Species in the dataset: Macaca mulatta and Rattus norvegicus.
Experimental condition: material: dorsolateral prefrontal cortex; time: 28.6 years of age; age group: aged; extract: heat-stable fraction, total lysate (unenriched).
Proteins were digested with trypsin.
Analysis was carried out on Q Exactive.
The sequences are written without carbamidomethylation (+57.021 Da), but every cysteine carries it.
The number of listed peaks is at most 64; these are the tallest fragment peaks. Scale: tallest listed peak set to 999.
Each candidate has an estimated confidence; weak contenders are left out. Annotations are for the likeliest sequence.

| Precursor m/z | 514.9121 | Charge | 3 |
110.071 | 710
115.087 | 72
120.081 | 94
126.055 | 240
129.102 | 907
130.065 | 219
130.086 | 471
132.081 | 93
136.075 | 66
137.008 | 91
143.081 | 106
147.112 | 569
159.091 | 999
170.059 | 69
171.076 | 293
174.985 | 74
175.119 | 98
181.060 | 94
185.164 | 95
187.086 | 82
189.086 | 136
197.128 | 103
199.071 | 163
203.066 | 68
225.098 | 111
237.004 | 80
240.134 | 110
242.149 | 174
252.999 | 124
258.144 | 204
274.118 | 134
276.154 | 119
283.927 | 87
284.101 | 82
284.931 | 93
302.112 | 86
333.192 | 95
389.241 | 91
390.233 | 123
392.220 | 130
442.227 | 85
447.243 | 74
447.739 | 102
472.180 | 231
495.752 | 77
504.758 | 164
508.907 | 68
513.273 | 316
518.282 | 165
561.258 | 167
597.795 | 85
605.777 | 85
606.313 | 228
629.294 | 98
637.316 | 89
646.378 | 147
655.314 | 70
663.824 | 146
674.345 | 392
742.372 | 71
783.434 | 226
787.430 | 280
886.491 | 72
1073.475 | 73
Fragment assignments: 147.11 = y1, 276.15 = y2, 389.24 = y3, 518.28 = y4, 646.38 = y5, 783.43 = y6, 392.22 = y6++, 513.27 = y8++, 606.31 = y9++, 663.82 = y10++, 129.10 = y1-H2O, 130.09 = y1-NH3, 258.14 = y2-H2O, 447.24 = y7-H2O++, 447.74 = y7-NH3++, 504.76 = y8-NH3++, 597.80 = y9-NH3++, 655.31 = y10-NH3++, 199.07 = b2-H2O, 189.09 = a2, 508.91 = precursor-H2O+++, 203.07 = internal SD, 274.12 = internal DW-CO, 302.11 = internal DW, 110.07 = Imm-H, 159.09 = Imm-W
Matches:
1. ESDWNQHKELEK | very strong, 99%
Molecular formula: C66H99N19O24; Monoisotopic mass: 1541.7110 Da; Order not shown by the fragments: E1-S2, N5-Q6